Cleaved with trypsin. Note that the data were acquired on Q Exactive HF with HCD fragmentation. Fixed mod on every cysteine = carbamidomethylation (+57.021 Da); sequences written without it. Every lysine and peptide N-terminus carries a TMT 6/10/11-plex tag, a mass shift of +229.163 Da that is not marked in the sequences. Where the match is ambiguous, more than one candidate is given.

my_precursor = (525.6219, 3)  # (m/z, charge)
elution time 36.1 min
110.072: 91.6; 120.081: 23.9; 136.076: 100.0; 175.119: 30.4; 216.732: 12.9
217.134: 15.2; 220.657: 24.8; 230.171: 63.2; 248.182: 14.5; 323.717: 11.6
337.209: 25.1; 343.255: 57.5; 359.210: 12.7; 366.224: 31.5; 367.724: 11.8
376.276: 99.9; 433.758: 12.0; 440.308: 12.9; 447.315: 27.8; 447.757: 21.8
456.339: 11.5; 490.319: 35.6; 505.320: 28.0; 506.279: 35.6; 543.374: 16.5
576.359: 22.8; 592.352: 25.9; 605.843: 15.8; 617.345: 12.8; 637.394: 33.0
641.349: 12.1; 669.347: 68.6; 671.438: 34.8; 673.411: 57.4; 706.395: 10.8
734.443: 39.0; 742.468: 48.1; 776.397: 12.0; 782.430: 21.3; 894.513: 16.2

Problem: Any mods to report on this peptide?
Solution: No modification to report.

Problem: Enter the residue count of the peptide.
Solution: A total of 9 residues.

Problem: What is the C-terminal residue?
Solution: Lysine, symbol K.

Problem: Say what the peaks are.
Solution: [(376.276, "y1+ +K"), (505.320, "y2+ +E"), (592.352, "y3+ +S"), (706.395, "y4+ +N"), (359.210, "b1+ +E"), (506.279, "b2+ +F"), (669.347, "b3+ +Y"), (782.430, "b4+ +L"), (776.397, "y5-NH3+"), (641.349, "a3+"), (120.081, "imm F"), (136.076, "imm Y"), (230.171, "tag ion")]

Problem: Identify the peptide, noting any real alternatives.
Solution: {"EFYLSNSEK": "99%"}

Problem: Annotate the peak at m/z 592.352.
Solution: The peak at m/z 592.352 is the ion y3+, which here means the last 3 residues (SEK), charge 1+.

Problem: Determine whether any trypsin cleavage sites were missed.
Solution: Count: 0.